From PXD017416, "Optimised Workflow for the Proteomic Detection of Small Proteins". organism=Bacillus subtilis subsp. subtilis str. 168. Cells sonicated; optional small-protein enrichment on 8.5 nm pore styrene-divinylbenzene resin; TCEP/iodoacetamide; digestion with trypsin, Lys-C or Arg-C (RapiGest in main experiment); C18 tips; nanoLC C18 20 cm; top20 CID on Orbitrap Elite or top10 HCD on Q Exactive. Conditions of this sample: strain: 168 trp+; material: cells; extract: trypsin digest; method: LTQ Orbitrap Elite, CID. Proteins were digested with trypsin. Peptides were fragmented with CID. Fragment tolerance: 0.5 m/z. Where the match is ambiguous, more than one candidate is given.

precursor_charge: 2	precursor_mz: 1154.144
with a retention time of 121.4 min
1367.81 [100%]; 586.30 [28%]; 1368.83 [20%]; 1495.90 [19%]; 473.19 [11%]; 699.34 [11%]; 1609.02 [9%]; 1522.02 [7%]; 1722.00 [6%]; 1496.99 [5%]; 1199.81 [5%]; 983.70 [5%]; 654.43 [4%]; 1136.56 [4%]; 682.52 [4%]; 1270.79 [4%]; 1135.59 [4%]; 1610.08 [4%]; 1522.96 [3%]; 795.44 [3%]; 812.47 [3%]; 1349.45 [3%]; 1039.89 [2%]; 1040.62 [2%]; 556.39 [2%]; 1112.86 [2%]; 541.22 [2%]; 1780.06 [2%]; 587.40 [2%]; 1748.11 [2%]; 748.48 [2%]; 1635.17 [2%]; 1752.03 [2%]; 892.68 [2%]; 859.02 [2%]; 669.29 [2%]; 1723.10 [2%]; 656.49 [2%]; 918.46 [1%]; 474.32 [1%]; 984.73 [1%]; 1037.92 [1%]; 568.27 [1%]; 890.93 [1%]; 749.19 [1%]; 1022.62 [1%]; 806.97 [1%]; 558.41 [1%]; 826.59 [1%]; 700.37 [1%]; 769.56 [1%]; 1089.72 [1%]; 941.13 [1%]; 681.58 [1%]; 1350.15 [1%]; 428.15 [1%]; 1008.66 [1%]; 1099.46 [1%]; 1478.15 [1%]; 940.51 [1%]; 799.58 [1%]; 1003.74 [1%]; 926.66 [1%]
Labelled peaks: b_5 = 473.19, b_5 13C = 474.32, y_6 = 556.39, b_6 = 586.30, b_6 13C = 587.40, b_7-NH3 = 682.52, b_7 = 699.34, b_7 13C = 700.37, b_8-NH3 = 795.44, b_8 = 812.47, y_11 = 983.70, y_11 13C = 984.73, y_12 = 1112.86, y_13 = 1199.81, y_14 = 1270.79, y_15 = 1367.81, y_15 13C = 1368.83, y_16 = 1495.90, y_16 13C = 1496.99, b_16-H2O = 1522.02, y_17 = 1609.02, y_17 13C = 1610.08, y_18 = 1722.00, y_18 13C = 1723.10
Best hit: [Delta:H(2)C(2)]-FGAGNILLKPASEGTGVIAGGPVR, fairly high
Modifications: an acetaldehyde adduct on the N-terminus | Theoretical neutral mass: 2306.2747 Da | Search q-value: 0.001 | Precursor neutral mass: 2306.273 Da | Stretches of unproven order: F1-N5, G14-I18, A19-R24